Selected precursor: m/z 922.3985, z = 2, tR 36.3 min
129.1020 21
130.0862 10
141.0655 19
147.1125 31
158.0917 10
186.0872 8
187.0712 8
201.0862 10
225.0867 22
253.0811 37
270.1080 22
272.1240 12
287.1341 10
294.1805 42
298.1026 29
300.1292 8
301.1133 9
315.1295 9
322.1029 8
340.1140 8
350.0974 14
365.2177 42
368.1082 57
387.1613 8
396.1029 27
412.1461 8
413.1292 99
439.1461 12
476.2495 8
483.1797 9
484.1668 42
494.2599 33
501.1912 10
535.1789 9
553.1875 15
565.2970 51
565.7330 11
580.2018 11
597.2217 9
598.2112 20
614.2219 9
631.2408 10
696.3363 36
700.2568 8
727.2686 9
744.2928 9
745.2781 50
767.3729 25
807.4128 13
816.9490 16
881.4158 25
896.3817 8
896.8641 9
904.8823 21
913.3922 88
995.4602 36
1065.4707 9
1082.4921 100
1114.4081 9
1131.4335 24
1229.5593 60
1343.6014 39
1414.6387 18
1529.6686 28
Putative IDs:
* QE[Carbamidomethyl]DANFSNNAMAEAFK [likely, 75%]
* something unlisted [unlikely, 25%]
Measured neutral mass: 1842.782 Da
Ion assignments: 147.11 [y1]; 294.18 [y2]; 365.22 [y3]; 494.26 [y4]; 565.30 [y5]; 696.34 [y6]; 767.37 [y7]; 881.42 [y8]; 995.46 [y9]; 1082.49 [y10]; 1229.56 [y11]; 1343.60 [y12]; 1414.64 [y13]; 1529.67 [y14]; 315.13 [b2]; 501.19 [b4]; 129.10 [y1-H2O]; 130.09 [y1-NH3]; 476.25 [y4-H2O]; 1065.47 [y10-NH3]; 298.10 [b2-NH3]; 412.15 [b3-H2O]; 413.13 [b3-NH3]; 483.18 [b4-H2O]; 484.17 [b4-NH3]; 597.22 [b5-H2O]; 598.21 [b5-NH3]; 744.29 [b6-H2O]; 745.28 [b6-NH3]; 1131.43 [b10-NH3]; 287.13 [a2]; 913.39 [precursor-H2O++]; 158.09 [int. AN-CO]; 186.09 [int. AN]; 187.07 [int. DA]; 201.09 [int. AE]; 272.12 [int. AEA]; 300.13 [int. NNA]; 301.11 [int. DAN]; 387.16 [int. SNNA]

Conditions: Sample conditions: method: data-dependent acquisition. Digested with trypsin. Note that fragmentation was by HCD.